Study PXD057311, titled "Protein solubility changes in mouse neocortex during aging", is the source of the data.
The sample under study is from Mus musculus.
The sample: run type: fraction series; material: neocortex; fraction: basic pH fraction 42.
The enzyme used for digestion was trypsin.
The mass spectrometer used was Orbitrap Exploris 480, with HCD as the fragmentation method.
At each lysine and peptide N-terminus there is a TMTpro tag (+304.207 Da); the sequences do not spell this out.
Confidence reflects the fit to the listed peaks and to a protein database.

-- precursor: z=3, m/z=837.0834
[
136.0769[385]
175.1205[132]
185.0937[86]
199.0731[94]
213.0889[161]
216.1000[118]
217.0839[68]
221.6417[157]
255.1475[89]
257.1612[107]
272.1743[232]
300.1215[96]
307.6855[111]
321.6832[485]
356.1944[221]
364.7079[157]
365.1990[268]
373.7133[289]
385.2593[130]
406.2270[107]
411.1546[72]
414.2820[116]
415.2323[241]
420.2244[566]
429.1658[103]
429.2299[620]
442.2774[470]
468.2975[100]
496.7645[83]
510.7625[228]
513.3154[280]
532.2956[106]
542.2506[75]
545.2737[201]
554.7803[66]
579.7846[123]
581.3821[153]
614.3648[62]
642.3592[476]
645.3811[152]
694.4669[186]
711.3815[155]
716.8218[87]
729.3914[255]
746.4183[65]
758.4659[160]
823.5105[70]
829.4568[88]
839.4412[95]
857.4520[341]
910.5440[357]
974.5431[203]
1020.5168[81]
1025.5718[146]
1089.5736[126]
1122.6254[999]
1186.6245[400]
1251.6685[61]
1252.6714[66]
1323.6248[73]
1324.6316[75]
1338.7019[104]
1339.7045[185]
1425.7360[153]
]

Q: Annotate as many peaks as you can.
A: 175.1205 is y(1), 272.1743 is y(2), 385.2593 is y(3), 532.2956 is y(4), 645.3811 is y(5), 758.4659 is y(6), 974.5431 is y(8), 1089.5736 is y(9), 1186.6245 is y(10), 442.2774 is b(1), 221.6417 is b(1)++, 513.3154 is b(2), 257.1612 is b(2)++, 642.3592 is b(3), 321.6832 is b(3)++, 729.3914 is b(4), 365.1990 is b(4)++, 857.4520 is b(5), 429.2299 is b(5)++, 1020.5168 is b(6), 510.7625 is b(6)++, 1323.6248 is b(9), 255.1475 is y(2)-NH3, 468.2975 is y(4)-CH4SO, 581.3821 is y(5)-CH4SO, 694.4669 is y(6)-CH4SO, 823.5105 is y(7)-CH4SO, 910.5440 is y(8)-CH4SO, 1025.5718 is y(9)-CH4SO, 1122.6254 is y(10)-CH4SO, 1251.6685 is y(11)-CH4SO, 1338.7019 is y(12)-CH4SO, 1425.7360 is y(13)-CH4SO, 711.3815 is b(4)-H2O, 356.1944 is b(4)-H2O++, 839.4412 is b(5)-H2O, 420.2244 is b(5)-H2O++, 545.2737 is b(7)-H2O++, 414.2820 is a(1), 614.3648 is a(3), 829.4568 is a(5), 185.0937 is internal-PD-CO, 199.0731 is internal-ES-H2O, 213.0889 is internal-PD, 216.1000 is internal-SQ, 217.0839 is internal-ES, 300.1215 is internal-PDS, 429.1658 is internal-SEPD, 542.2506 is internal-PDSEL, 136.0769 is imm. Y, 1252.6714 is y(11)-CH4SO isotope, 1324.6316 is b(9) isotope

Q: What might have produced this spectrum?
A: HAESQYSSEPDSELLM(ox)LPR, probability 0.99